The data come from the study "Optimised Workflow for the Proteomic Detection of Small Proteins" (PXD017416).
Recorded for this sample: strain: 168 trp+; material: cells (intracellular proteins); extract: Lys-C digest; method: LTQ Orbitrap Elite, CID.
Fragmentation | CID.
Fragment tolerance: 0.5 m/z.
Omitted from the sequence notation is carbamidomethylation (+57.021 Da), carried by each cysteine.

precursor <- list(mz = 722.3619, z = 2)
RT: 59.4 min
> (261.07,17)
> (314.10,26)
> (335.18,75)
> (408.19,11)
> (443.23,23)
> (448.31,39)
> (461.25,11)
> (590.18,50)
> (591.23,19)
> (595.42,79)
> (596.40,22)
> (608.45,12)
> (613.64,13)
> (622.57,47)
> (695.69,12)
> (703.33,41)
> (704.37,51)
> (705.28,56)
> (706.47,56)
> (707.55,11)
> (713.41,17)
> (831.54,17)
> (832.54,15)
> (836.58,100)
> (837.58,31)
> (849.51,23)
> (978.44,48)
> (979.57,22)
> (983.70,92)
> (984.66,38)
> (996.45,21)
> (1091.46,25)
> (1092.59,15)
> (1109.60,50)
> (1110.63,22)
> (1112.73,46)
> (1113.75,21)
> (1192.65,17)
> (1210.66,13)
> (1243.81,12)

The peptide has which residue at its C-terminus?
K, lysine.

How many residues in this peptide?
A total of 12 residues.

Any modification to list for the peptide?
Modifications to report: none.

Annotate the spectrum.
y3 (335.18) | y4 (448.31) | y5 (595.42) | y7 (836.58) | y8 (983.70) | y9 (1112.73) | y10 (1243.81) | y10(2+) (622.57) | b4 (461.25) | b5 (608.45) | b7 (849.51) | b8 (996.45) | b9 (1109.60) | b10 (1210.66) | b3-H2O (314.10) | b4-H2O (443.23) | b5-H2O (590.18) | b6-H2O (703.33) | b7-H2O (831.54) | b8-H2O (978.44) | b9-H2O (1091.46) | b10-H2O (1192.65) | precursor-H2O(2+) (713.41) | b5-H2O M+1 (591.23) | y5 M+1 (596.40) | y7 M+1 (837.58) | y8 M+1 (984.66) | b9 M+1 (1110.63) | y9 M+1 (1113.75)

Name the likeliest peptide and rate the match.
EAMEFLQFLTSK, probability 99%

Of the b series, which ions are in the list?
b4, b5, b7, b8, b9 and b10.